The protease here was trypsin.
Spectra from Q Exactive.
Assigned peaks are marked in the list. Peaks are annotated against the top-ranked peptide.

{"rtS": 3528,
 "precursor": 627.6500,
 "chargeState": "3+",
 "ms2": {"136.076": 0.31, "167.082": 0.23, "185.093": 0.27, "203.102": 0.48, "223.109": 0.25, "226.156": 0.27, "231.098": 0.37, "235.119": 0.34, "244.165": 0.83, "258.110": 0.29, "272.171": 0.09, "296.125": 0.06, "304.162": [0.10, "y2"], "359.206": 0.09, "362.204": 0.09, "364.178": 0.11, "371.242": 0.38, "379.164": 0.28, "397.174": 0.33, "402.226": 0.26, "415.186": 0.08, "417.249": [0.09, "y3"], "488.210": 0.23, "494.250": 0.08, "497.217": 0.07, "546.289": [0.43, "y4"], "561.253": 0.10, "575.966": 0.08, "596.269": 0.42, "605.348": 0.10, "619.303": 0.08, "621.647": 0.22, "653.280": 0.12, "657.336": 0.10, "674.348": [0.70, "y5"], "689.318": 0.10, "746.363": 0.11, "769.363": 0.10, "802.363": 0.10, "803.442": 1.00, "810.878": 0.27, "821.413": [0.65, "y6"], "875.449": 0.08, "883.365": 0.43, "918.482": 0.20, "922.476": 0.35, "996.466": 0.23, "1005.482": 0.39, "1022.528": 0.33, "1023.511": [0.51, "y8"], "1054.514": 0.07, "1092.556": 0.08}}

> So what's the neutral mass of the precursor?
1879.928 Da = 3 × (m/z − 1.00728).

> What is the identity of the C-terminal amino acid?
Arginine, symbol R.

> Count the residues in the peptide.
The peptide is 15 residues long.

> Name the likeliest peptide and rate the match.
LMNLRETTTFQEIER (good)

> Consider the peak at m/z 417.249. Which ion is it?
The ion y3 accounts for m/z 417.249: the last 3 residues (IER), charge 1+.

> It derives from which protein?
Puromycin-sensitive aminopeptidase (pam-1, Q4TT88), residues 789 to 803.

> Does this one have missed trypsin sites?
1 found, after R5.